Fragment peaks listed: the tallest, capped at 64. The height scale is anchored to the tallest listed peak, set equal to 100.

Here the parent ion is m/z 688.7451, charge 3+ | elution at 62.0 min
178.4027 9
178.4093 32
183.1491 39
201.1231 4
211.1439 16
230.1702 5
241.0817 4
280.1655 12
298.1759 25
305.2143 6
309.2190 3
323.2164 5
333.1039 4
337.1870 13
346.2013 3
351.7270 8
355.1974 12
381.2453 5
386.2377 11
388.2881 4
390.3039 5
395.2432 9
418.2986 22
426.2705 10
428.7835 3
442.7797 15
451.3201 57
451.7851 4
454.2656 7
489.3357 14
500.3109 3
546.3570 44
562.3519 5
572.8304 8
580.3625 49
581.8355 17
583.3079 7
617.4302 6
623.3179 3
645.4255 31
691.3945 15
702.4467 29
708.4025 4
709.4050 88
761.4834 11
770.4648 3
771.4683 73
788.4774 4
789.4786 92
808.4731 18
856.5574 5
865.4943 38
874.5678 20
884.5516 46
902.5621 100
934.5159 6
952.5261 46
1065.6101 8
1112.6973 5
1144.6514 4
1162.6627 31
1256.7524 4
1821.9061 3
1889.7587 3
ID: [+304.2071]-IAGVGSLPLSGVEEK[+304.2071]
Certainty: 99%
Mods: a TMTpro tag on the N-terminus and a TMTpro tag on K15 | Molecular formula: C80[13C]14H160N18[15N]4O28 | Monoisotopic mass: 2063.2124 Da | Intensity explained: 86% | Cleavages seen: 14 of 14 | Protein match: Histone-lysine N-methyltransferase 2B (KMT2B, Q9UMN6) | Protein positions: 777-791 | Species: Homo sapiens | Neutral mass: 2063.213 Da
Peak assignments: b7 (902.56); b6 (789.48); y3 (709.41); b6-H2O (771.47); y1 (451.32); y2 (580.36); b7-H2O (884.55); y6 (952.53); b3 (546.36); internal LP-CO (183.15); y5 (865.49); y8 (1162.66); b4 (645.43); b5 (702.45); internal SLP (298.18); b1 (418.30); a7 (874.57); y4 (808.47); y8++ (581.84); internal LP (211.14); y3-H2O (691.39); b2 (489.34); internal GSLP (355.20); internal SLP-H2O (280.17); a6 (761.48); y8-H2O++ (572.83); y7 (1065.61); internal PLSGV (454.27); internal PLSGVE (583.31); tag ion (305.21); y6-H2O (934.52); a4 (617.43); a1 (390.30); y2-H2O (562.35); b9 (1112.70); internal SL (201.12); b11 (1256.75); y8-H2O (1144.65); y3-H2O++ (346.20)

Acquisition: Organism of origin: Homo sapiens. Proteolysis was carried out with trypsin. Spectra from Orbitrap Fusion Lumos, fragmentation method HCD.